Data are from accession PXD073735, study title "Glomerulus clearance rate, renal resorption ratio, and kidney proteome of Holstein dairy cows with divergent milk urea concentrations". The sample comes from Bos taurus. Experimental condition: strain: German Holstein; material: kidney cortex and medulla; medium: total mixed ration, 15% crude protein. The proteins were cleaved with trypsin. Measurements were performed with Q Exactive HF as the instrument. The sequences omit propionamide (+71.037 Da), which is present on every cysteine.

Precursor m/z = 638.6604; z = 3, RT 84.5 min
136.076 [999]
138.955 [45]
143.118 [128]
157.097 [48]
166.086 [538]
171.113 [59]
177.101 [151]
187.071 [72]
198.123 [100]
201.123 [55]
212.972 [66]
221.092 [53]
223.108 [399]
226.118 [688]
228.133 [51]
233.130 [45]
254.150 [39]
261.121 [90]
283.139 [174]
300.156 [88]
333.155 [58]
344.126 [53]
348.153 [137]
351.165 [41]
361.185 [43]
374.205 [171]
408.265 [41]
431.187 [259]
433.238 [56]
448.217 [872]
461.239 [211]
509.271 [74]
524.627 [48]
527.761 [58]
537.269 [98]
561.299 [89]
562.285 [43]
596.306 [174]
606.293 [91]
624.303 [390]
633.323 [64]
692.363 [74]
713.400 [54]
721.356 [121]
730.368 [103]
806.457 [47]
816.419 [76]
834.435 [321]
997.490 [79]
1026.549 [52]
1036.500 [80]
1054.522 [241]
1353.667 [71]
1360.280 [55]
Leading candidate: SPYLYPLYGLGELPQGF
Reliability: 99%
Not ruled out: nothing close
Chemical formula: C94H132N18O25; Calculated monoisotopic mass: 1912.9611 Da; Error: -0.9 ppm; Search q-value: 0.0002; Observed mass: 1912.959 Da; Peptide ends: one end was not made by the enzyme
Fragment annotation:
136.076 [999] = immonium Y
138.955 [45] = ?
143.118 [128] = int. GL-CO
157.097 [48] = a2
166.086 [538] = y1
171.113 [59] = int. GL
177.101 [151] = ?
187.071 [72] = int. GE
198.123 [100] = int. PQ-CO
201.123 [55] = ?
212.972 [66] = ?
221.092 [53] = int. YG
223.108 [399] = y2
226.118 [688] = int. PQ
228.133 [51] = int. GLG
233.130 [45] = int. PY-CO
254.150 [39] = ?
261.121 [90] = int. PY
283.139 [174] = int. PQG
300.156 [88] = int. LGE
333.155 [58] = y3-H2O
344.126 [53] = ?
348.153 [137] = b3
351.165 [41] = y3
361.185 [43] = ?
374.205 [171] = int. PYL
408.265 [41] = ?
431.187 [259] = y4-NH3
433.238 [56] = ?
448.217 [872] = y4
461.239 [211] = b4
509.271 [74] = ?
524.627 [48] = ?
527.761 [58] = ?
537.269 [98] = int. PYLY
561.299 [89] = y5
562.285 [43] = ?
596.306 [174] = a5
606.293 [91] = b5-H2O
624.303 [390] = b5
633.323 [64] = ?
692.363 [74] = ?
713.400 [54] = ?
721.356 [121] = b6
730.368 [103] = ?
806.457 [47] = ?
816.419 [76] = b7-H2O
834.435 [321] = b7
997.490 [79] = b8
1026.549 [52] = ?
1036.500 [80] = b9-H2O
1054.522 [241] = b9
1353.667 [71] = b12
1360.280 [55] = ?